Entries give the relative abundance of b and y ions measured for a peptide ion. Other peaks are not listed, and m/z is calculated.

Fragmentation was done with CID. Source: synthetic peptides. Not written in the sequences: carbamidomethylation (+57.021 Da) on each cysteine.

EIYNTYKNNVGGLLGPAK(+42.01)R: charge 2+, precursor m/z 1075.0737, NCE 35
345.224 [2] <y2> | 416.262 [1] <y3> | 513.314 [19] <y4>
520.240 [2] <b4> | 570.336 [60] <y5> | 619.354 [2] <y12^2>
621.288 [6] <b5> | 677.325 [2] <b12^2> | 683.420 [45] <y6>
733.867 [1] <b13^2> | 764.933 [9] <y14^2> | 784.351 [11] <b6>
796.504 [20] <y7> | 815.457 [14] <y15^2> | 853.525 [25] <y8>
867.446 [1] <b16^2> | 872.479 [17] <y16^2> | 902.965 [1] <b17^2>
910.547 [98] <y9> | 912.446 [5] <b7> | 954.010 [39] <y17^2>
1009.615 [37] <y10> | 1010.552 [28] <y18^2> | 1026.489 [12] <b8>
1123.658 [46] <y11> | 1140.532 [9] <b9> | 1237.701 [100] <y12>
1239.600 [19] <b10> | 1296.622 [4] <b11> | 1353.643 [3] <b12>
1365.796 [58] <y13> | 1466.727 [5] <b13> | 1528.859 [29] <y14>
1579.812 [17] <b14> | 1629.907 [7] <y15> | 1636.833 [6] <b15>
1743.950 [4] <y16> | 1804.923 [2] <b17> | 1907.013 [1] <y17>
1975.028 [7] <b18>

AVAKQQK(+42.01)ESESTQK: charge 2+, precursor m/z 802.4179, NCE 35
242.150 [1] <b3> | 275.171 [3] <y2> | 370.245 [6] <b4>
376.219 [8] <y3> | 463.251 [27] <y4> | 498.303 [16] <b5>
553.770 [1] <y9^2> | 571.296 [3] <b10^2> | 592.294 [10] <y5>
614.812 [1] <b11^2> | 617.799 [4] <y10^2> | 626.362 [16] <b6>
665.336 [1] <b12^2> | 679.326 [39] <y6> | 681.847 [56] <y11^2>
717.365 [100] <y12^2> | 729.365 [3] <b13^2> | 766.899 [7] <y13^2>
796.468 [2] <b7> | 808.368 [8] <y7> | 925.510 [21] <b8>
978.474 [35] <y8> | 1012.542 [8] <b9> | 1106.532 [34] <y9>
1141.585 [26] <b10> | 1228.617 [10] <b11> | 1234.591 [45] <y10>
1329.664 [7] <b12> | 1362.686 [6] <y11> | 1433.723 [5] <y12>
1457.723 [6] <b13>

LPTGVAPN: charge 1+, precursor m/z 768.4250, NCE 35
230.114 [5] <y2> | 301.151 [6] <y3> | 369.213 [1] <b4>
468.282 [17] <b5> | 539.319 [100] <b6> | 558.288 [5] <y6>
636.372 [4] <b7> | 655.341 [6] <y7>

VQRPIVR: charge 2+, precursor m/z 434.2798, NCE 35
175.119 [61] <y1> | 228.134 [16] <b2> | 241.148 [1] <b4^2>
242.666 [2] <y4^2> | 274.187 [6] <y2> | 297.690 [4] <b5^2>
320.716 [13] <y5^2> | 347.224 [6] <b6^2> | 384.235 [48] <b3>
387.271 [5] <y3> | 484.324 [100] <y4> | 594.372 [25] <b5>
640.425 [6] <y5> | 693.441 [84] <b6>

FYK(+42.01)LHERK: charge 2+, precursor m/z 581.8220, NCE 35
285.161 [64] <y4^2> | 297.668 [2] <b4^2> | 303.214 [44] <y2>
311.139 [11] <b2> | 341.703 [2] <y5^2> | 366.197 [1] <b5^2>
426.756 [61] <y6^2> | 430.719 [2] <b6^2> | 432.257 [33] <y3>
481.245 [100] <b3> | 508.288 [72] <y7^2> | 569.315 [87] <y4>
594.329 [13] <b4> | 682.399 [72] <y5> | 731.388 [30] <b5>
852.505 [44] <y6> | 860.430 [56] <b6> | 1015.568 [21] <y7>
1016.531 [28] <b7>

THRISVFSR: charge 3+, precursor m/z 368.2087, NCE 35
120.061 [6] <b2^2> | 175.119 [4] <y1> | 198.111 [6] <b3^2>
205.113 [10] <y3^2> | 239.114 [21] <b2> | 254.648 [13] <y4^2>
262.151 [21] <y2> | 298.164 [35] <y5^2> | 347.703 [100] <b6^2>
354.706 [4] <y6^2> | 395.215 [10] <b3> | 409.219 [81] <y3>
421.238 [8] <b7^2> | 432.756 [83] <y7^2> | 464.754 [4] <b8^2>
501.286 [46] <y8^2> | 508.288 [25] <y4> | 595.320 [27] <y5>
694.399 [6] <b6> | 708.404 [4] <y6>

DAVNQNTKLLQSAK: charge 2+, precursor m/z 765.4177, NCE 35
218.150 [1] <y2> | 286.140 [17] <b3> | 305.182 [37] <y3>
400.183 [2] <b4> | 433.241 [50] <y4> | 492.759 [2] <b9^2>
501.801 [5] <y9^2> | 528.241 [11] <b5> | 546.325 [66] <y5>
549.301 [4] <b10^2> | 565.830 [3] <y10^2> | 613.330 [3] <b11^2>
622.852 [49] <y11^2> | 642.284 [2] <b6> | 656.846 [2] <b12^2>
659.409 [71] <y6> | 672.386 [50] <y12^2> | 692.365 [3] <b13^2>
707.904 [100] <y13^2> | 743.332 [3] <b7> | 871.427 [12] <b8>
888.551 [1] <y8> | 984.511 [19] <b9> | 1002.594 [47] <y9>
1097.595 [24] <b10> | 1225.654 [26] <b11> | 1244.696 [26] <y11>
1312.686 [5] <b12> | 1383.723 [9] <b13>

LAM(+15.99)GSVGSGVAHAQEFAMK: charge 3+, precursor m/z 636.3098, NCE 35
185.128 [1] <b2> | 332.164 [4] <b3> | 389.185 [2] <b4>
412.702 [1] <y7^2> | 476.217 [3] <b5> | 481.232 [3] <y8^2>
496.259 [2] <y4> | 516.750 [4] <y9^2> | 542.266 [1] <b12^2>
566.284 [2] <y10^2> | 575.286 [80] <b6> | 577.785 [2] <b13^2>
594.795 [6] <y11^2> | 625.301 [3] <y5> | 666.822 [60] <y13^2>
706.335 [2] <b15^2> | 716.356 [32] <y14^2> | 753.360 [2] <y6>
759.872 [18] <y15^2> | 779.870 [6] <b16^2> | 788.383 [100] <y16^2>
815.388 [1] <b17^2> | 824.397 [3] <y7> | 861.901 [73] <y17^2>
897.419 [12] <y18^2> | 961.456 [2] <y8> | 1032.493 [2] <y9>

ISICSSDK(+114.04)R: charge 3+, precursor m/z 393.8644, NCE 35
175.119 [2] <y1> | 201.123 [10] <b2> | 209.132 [5] <y2^2>
310.162 [2] <y4^2> | 314.207 [1] <b3> | 353.678 [4] <y5^2>
417.257 [10] <y2> | 433.693 [17] <y6^2> | 474.238 [2] <b4>
490.235 [53] <y7^2> | 532.284 [9] <y3> | 533.751 [100] <y8^2>
561.270 [2] <b5> | 619.316 [2] <y4> | 706.348 [7] <y5>
763.329 [3] <b7> | 866.378 [3] <y6>

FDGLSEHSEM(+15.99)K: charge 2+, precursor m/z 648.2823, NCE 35
263.103 [6] <b2> | 294.148 [10] <y2> | 320.124 [13] <b3>
388.666 [2] <y6^2> | 423.191 [2] <y3> | 432.182 [4] <y7^2>
433.208 [3] <b4> | 488.724 [2] <y8^2> | 510.223 [14] <y4>
517.235 [100] <y9^2> | 520.240 [1] <b5> | 574.748 [13] <y10^2>
776.324 [9] <y6> | 786.342 [11] <b7> | 863.356 [35] <y7>
873.374 [3] <b8> | 976.440 [2] <y8> | 1002.416 [15] <b9>
1033.462 [6] <y9> | 1149.452 [6] <b10>

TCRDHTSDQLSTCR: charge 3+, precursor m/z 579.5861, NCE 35
175.119 [1] <y1> | 262.086 [1] <b2> | 335.150 [11] <y2>
382.690 [1] <y6^2> | 386.164 [24] <b6^2> | 418.187 [3] <b3>
429.680 [11] <b7^2> | 436.197 [17] <y3> | 487.193 [90] <b8^2>
523.229 [100] <y4> | 533.214 [16] <b4> | 534.243 [9] <y9^2>
551.223 [90] <b9^2> | 602.772 [6] <y10^2> | 607.765 [44] <b10^2>
636.313 [51] <y5> | 651.281 [11] <b11^2> | 670.273 [24] <b5>
738.336 [6] <y12^2> | 764.372 [50] <y6> | 781.820 [4] <b13^2>
818.352 [3] <y13^2> | 879.399 [24] <y7> | 966.431 [24] <y8>
973.379 [6] <b8> | 1067.479 [6] <y9>

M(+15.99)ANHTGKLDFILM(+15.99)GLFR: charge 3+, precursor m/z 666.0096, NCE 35
219.080 [2] <b2> | 235.594 [2] <b4^2> | 320.168 [2] <y5^2>
322.187 [11] <y2> | 333.123 [2] <b3> | 376.710 [4] <y6^2>
378.677 [4] <b7^2> | 433.252 [4] <y7^2> | 435.271 [17] <y3>
470.182 [7] <b4> | 492.293 [74] <y4> | 506.786 [7] <y8^2>
564.299 [7] <y9^2> | 566.266 [35] <b10^2> | 571.229 [13] <b5>
620.842 [13] <y10^2> | 622.808 [48] <b11^2> | 628.251 [17] <b6>
639.328 [96] <y5> | 679.350 [20] <b12^2> | 713.400 [15] <y12^2>
752.412 [100] <y6> | 756.346 [17] <b7> | 763.924 [17] <y13^2>
781.379 [11] <b14^2> | 832.453 [26] <y14^2> | 837.921 [9] <b15^2>
865.496 [33] <y7> | 869.430 [11] <b8> | 889.475 [13] <y15^2>
911.455 [11] <b16^2> | 924.993 [4] <y16^2> | 984.457 [9] <b9>
1012.565 [24] <y8> | 1127.592 [11] <y9> | 1131.525 [4] <b10>
1240.676 [2] <y10> | 1244.609 [4] <b11>